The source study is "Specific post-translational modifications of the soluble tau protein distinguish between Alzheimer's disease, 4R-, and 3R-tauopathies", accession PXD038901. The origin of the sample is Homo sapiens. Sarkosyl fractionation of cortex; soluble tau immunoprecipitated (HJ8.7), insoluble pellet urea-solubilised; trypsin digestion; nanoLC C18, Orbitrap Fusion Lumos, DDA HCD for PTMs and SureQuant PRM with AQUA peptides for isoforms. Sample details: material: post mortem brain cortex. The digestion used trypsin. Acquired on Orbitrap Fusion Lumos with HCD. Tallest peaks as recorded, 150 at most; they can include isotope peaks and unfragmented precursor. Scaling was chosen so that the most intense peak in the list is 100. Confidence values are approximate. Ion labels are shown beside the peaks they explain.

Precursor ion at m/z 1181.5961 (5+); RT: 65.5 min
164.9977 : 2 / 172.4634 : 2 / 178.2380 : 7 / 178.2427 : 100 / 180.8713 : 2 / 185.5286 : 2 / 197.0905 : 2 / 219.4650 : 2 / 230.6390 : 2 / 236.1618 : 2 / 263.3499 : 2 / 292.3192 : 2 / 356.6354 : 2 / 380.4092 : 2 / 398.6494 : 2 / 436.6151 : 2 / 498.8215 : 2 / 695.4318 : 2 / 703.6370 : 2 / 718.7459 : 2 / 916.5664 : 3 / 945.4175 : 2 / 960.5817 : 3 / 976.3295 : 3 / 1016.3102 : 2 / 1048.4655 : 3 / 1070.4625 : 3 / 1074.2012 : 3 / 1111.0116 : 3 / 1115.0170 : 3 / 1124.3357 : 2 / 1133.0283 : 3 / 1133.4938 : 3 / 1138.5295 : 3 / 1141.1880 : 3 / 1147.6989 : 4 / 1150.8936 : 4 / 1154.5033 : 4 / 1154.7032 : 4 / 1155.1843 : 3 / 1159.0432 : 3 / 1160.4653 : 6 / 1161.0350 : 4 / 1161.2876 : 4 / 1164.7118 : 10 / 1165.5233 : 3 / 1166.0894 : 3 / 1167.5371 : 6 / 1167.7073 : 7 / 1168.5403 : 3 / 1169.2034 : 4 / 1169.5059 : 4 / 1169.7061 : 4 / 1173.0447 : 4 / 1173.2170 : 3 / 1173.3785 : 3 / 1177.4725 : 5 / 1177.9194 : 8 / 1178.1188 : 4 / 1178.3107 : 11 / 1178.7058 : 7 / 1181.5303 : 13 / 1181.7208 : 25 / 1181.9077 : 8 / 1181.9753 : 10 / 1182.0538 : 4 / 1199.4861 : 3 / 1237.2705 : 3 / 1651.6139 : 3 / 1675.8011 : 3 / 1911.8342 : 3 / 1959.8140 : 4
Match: none found
Observed mass: 5902.944 Da